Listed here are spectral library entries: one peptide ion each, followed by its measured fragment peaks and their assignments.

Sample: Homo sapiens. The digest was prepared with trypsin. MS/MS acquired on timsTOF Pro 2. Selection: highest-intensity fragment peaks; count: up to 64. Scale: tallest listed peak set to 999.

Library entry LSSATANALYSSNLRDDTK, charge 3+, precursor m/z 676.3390
248.161 31 y2
329.189 33
341.179 36 b4-H2O
460.218 33
465.201 27
482.211 40
507.313 47
516.243 28
532.285 29
602.305 60
609.297 33
618.306 33
634.302 68
650.311 34
655.350 37
669.284 33
674.315 32
688.383 36
716.361 74 b8
737.334 32
776.392 43
788.351 51
793.383 54
813.685 29
826.406 34 y15-NH3^2
835.413 223
843.369 33
861.426 88 y7
889.438 30
905.426 37 y17-NH3^2
914.954 41
917.410 28
931.455 37 y8-NH3
949.960 30
951.416 31
957.459 184 y18^2
966.912 40
1035.510 357 y9
1064.492 43
1176.540 33
1181.542 30 y10-NH3
1194.309 29
1198.567 493 y10
1311.658 379 y11
1343.702 35
1365.680 47 y12-NH3
1382.696 203 y12
1496.762 371 y13
1497.728 183
1529.718 42
1567.758 466 y14
1668.815 545 y15
1739.861 203 y16
1790.886 105
1808.841 708
1826.881 999 y17
1877.896 76
1894.898 89
1895.901 283 y18-H2O
1905.851 50
1913.910 876 y18
1916.931 64
2027.999 94
2031.117 109
Confidence: confident, 99%